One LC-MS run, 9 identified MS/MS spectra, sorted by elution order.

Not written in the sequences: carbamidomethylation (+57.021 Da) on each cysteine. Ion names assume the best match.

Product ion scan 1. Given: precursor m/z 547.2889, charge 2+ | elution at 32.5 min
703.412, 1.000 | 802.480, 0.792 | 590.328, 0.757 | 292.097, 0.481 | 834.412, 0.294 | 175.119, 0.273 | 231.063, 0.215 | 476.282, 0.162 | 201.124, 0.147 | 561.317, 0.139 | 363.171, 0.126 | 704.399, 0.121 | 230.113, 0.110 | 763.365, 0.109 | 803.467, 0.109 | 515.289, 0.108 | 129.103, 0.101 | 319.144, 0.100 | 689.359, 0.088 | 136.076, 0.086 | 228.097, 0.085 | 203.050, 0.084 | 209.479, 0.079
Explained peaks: 175.119 [y1 +R], 476.282 [y4 +TLS], 590.328 [y5 +N], 703.412 [y6 +L], 802.480 [y7 +V], 292.097 [b3 +SGM[+15.9949]], 228.097 [b3-CH4SO], 515.289 [prec-CH4SO++], 201.124 [internal LS]
Ranked matches:
1. SGM[+15.9949]VLNTLSR - 99%
Molecular formula: C44H80N14O16S | Theoretical neutral mass: 1092.5597 Da | Bond coverage: 5 of 9 | Precursor neutral mass: 1092.563 Da

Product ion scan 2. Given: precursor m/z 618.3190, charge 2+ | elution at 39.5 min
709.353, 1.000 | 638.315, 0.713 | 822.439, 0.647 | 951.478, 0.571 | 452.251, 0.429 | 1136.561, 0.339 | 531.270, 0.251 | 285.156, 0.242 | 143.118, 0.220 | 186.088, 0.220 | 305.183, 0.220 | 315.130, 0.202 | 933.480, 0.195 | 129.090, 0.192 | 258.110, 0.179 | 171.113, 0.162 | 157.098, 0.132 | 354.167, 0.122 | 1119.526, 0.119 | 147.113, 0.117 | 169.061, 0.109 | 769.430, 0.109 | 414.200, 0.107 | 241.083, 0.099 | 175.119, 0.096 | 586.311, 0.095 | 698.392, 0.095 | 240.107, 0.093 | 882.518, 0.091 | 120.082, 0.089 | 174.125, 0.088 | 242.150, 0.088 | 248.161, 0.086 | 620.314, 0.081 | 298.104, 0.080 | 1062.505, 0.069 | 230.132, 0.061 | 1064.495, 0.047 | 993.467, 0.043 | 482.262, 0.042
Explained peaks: 147.113 [y1 +K], 248.161 [y2 +T], 305.183 [y3 +G], 452.251 [y4 +F], 638.315 [y6 +GE], 709.353 [y7 +A], 822.439 [y8 +L], 951.478 [y9 +E], 1136.561 [y11 +GQ], 157.098 [b2 +VG], 285.156 [b3 +Q], 414.200 [b4 +E], 1062.505 [y10-NH3], 531.270 [y10-H2O++], 1119.526 [y11-NH3], 186.088 [internal GQ], 242.150 [internal LAG], 258.110 [internal QE], 315.130 [internal GQE], 120.082 [imm. F]
Ranked matches:
1. VGQELAGEFGTK - 99%
Molecular formula: C54H86N14O19 | Theoretical neutral mass: 1234.6194 Da | Bond coverage: 10 of 11 | Precursor neutral mass: 1234.623 Da

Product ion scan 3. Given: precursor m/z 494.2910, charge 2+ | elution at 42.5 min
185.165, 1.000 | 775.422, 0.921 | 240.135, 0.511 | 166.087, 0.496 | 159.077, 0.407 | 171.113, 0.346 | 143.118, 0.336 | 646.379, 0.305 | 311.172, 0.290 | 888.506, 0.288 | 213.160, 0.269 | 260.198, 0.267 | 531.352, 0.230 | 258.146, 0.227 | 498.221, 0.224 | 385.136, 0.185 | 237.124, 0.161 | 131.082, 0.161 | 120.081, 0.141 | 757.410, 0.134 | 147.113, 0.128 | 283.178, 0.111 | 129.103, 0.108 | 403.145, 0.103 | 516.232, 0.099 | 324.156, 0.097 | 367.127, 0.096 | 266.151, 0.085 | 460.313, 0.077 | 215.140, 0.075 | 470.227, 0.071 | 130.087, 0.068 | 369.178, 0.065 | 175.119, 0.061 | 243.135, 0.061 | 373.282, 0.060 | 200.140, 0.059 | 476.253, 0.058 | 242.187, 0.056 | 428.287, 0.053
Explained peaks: 147.113 [y1 +K], 260.198 [y2 +L], 373.282 [y3 +I], 460.313 [y4 +S], 531.352 [y5 +A], 646.379 [y6 +D], 775.422 [y7 +E], 888.506 [y8 +L], 213.160 [b2 +VL], 129.103 [y1-H2O], 130.087 [y1-NH3], 242.187 [y2-H2O], 757.410 [y7-H2O], 185.165 [a2], 131.082 [internal AS-CO], 159.077 [internal AS], 215.140 [internal LE-CO], 243.135 [internal LE], 403.145 [internal EDAS]
Ranked matches:
1. VLEDASILK - 99%
Molecular formula: C44H78N10O15 | Theoretical neutral mass: 986.5648 Da | Bond coverage: 8 of 8 | Precursor neutral mass: 986.567 Da

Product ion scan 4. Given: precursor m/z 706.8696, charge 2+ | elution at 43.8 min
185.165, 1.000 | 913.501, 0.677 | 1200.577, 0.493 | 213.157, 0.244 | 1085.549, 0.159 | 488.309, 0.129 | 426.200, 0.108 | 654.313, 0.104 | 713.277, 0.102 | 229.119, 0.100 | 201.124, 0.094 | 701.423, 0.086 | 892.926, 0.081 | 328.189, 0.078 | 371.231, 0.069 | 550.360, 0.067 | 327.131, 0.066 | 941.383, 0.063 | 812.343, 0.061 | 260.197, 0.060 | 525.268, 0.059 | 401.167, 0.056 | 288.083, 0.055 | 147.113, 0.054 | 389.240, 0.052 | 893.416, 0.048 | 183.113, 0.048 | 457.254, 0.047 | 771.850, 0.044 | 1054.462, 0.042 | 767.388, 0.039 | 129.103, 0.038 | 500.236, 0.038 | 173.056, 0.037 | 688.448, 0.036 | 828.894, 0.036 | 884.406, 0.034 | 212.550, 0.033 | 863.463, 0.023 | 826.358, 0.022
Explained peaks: 147.113 [y1 +K], 260.197 [y2 +I], 389.240 [y3 +E], 488.309 [y4 +V], 701.423 [y6 +NV], 913.501 [y8 +PD], 457.254 [y8++], 1085.549 [y10 +GD], 1200.577 [y11 +D], 213.157 [b2 +VI], 328.189 [b3 +D], 500.236 [b5 +GD], 826.358 [b8 +PDN], 129.103 [y1-H2O], 371.231 [y3-H2O], 185.165 [a2], 173.056 [internal DG], 201.124 [internal ID-CO], 229.119 [internal ID], 288.083 [internal DGD], 327.131 [internal PDN], 401.167 [internal IDGD], 426.200 [internal PDNV], 525.268 [internal PDNVV], 654.313 [internal PDNVVE]
Ranked matches:
1. VIDGDPDNVVEIK - 99%
Molecular formula: C61H101N15O23 | Theoretical neutral mass: 1411.7195 Da | Bond coverage: 9 of 12 | Precursor neutral mass: 1411.725 Da

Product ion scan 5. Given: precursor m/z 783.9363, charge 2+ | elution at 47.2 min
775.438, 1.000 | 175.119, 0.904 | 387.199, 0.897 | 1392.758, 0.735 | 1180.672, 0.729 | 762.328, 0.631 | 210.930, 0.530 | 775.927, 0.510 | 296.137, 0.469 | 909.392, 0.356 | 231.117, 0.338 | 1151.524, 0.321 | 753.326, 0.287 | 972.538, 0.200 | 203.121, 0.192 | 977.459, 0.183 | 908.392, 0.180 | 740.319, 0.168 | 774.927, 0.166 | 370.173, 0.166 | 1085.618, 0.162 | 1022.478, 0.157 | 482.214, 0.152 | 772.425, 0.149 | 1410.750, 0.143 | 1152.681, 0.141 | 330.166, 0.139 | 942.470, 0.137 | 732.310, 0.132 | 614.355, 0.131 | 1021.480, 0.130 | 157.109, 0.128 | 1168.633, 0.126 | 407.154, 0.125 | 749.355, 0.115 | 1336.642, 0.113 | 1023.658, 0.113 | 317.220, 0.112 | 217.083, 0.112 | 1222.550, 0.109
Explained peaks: 175.119 [y1 +R], 387.199 [y3 +PD], 942.470 [y9], 1168.633 [y11 +LL], 1410.750 [y13 +IE], 1180.672 [b11], 1392.758 [b13 +PD], 157.109 [y1-H2O], 370.173 [y3-NH3], 1152.681 [a11], 774.927 [prec-H2O++]
Ranked matches:
1. RIELLGQAGIEPDR - 90%
Molecular formula: C67H115N21O22 | Theoretical neutral mass: 1565.8526 Da | Bond coverage: 5 of 13 | Precursor neutral mass: 1565.858 Da

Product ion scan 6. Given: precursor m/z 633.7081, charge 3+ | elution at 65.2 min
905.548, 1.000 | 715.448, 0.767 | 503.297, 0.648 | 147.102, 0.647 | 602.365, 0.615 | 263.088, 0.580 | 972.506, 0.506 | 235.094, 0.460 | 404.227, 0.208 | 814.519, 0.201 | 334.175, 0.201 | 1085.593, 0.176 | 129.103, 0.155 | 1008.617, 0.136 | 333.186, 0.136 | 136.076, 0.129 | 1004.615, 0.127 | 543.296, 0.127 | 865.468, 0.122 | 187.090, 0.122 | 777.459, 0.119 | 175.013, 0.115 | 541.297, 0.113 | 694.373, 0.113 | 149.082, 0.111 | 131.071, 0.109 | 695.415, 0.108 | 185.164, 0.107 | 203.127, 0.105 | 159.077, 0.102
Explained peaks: 333.186 [y3 +ASR], 404.227 [y4 +A], 503.297 [y5 +V], 602.365 [y6 +V], 715.448 [y7 +L], 814.519 [y8 +V], 334.175 [b3 +YGL], 972.506 [b9], 1085.593 [b10 +I], 543.296 [b10++], 159.077 [internal AS], 136.076 [imm. Y]
Ranked matches:
1. YGLIKPGENIVLVVAASR - 90%
Molecular formula: C87H147N23O24 | Theoretical neutral mass: 1898.0989 Da | Bond coverage: 8 of 17 | Precursor neutral mass: 1898.102 Da

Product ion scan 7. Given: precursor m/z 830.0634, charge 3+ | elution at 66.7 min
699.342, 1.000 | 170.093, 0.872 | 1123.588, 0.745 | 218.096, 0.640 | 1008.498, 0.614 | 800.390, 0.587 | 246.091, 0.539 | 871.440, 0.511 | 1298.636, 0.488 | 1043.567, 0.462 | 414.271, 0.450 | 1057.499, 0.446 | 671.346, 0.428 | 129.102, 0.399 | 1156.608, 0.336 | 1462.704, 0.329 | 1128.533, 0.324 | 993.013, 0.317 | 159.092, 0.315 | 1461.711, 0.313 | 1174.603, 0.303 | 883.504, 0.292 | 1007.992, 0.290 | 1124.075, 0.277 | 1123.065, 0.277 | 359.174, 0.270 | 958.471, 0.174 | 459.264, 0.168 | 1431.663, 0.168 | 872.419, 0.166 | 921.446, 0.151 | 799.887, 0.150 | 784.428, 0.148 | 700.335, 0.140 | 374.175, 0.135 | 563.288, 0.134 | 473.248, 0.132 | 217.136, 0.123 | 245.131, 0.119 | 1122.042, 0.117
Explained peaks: 473.248 [y4], 699.342 [y6 +PE], 800.390 [y7 +T], 871.440 [y8 +A], 1057.499 [y9 +W], 1128.533 [y10 +A], 1298.636 [y12 +GL], 1461.711 [y13 +Y], 799.887 [y14++ +H], 1007.992 [y18++], 1122.042 [y20++ +LD], 246.091 [b2 +NM], 359.174 [b3 +L], 1431.663 [b13], 218.096 [a2], 217.136 [internal ML-CO], 245.131 [internal ML], 159.092 [imm. W], 1008.498 [y18++ isotope], 1462.704 [y13 isotope]
Ranked matches:
1. NMLDPTFAHYGLAWATPESNPR - 99%
Molecular formula: C112H162N30O33S | Theoretical neutral mass: 2487.1641 Da | Bond coverage: 12 of 21 | Precursor neutral mass: 2487.168 Da

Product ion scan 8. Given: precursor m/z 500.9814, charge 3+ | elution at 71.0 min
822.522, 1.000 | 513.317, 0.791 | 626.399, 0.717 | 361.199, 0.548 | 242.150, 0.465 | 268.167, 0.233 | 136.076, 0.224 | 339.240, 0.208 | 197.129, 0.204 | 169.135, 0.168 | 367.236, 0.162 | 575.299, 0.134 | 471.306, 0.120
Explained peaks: 513.317 [y5], 626.399 [y6 +L], 822.522 [y8 +PV], 242.150 [b3 +GAL], 169.135 [internal VP-CO], 197.129 [internal VP], 268.167 [internal PLG], 367.236 [internal PLGV]
Ranked matches:
1. GALAPLGVPVLGALPR - 90%
Molecular formula: C70H121N19O17 | Theoretical neutral mass: 1499.9188 Da | Bond coverage: 4 of 15 | Precursor neutral mass: 1499.922 Da

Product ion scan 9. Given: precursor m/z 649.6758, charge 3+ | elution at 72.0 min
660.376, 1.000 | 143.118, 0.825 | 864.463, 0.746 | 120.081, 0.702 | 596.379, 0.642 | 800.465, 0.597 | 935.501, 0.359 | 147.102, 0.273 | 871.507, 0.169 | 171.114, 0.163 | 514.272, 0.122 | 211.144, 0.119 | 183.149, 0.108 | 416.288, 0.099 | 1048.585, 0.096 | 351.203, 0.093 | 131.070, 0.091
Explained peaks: 416.288 [y4], 660.376 [y6 +PM[+15.9949]], 864.463 [y8 +GF], 935.501 [y9 +A], 1048.585 [y10 +L], 171.114 [b2 +GI], 596.379 [y6-CH4SO], 800.465 [y8-CH4SO], 871.507 [y9-CH4SO], 143.118 [a2], 183.149 [internal PL-CO], 211.144 [internal PL], 514.272 [internal PM[+15.9949]LGV], 120.081 [imm. F]
Ranked matches:
1. GIESVMGAGPLAGFPM[+15.9949]LGVK - 90%
Molecular formula: C87H143N21O25S2 | Theoretical neutral mass: 1946.0005 Da | Bond coverage: 6 of 19 | Precursor neutral mass: 1946.006 Da

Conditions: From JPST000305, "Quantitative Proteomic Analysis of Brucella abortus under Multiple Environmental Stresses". Origin (species): Brucella abortus. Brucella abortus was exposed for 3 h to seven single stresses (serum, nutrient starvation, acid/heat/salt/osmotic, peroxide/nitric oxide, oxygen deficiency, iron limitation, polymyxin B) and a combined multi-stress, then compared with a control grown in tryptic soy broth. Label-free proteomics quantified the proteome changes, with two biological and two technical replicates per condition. Sample details: strain: 104-M; material: cells. enzyme=trypsin. The experiment used Q Exactive as its mass spectrometer.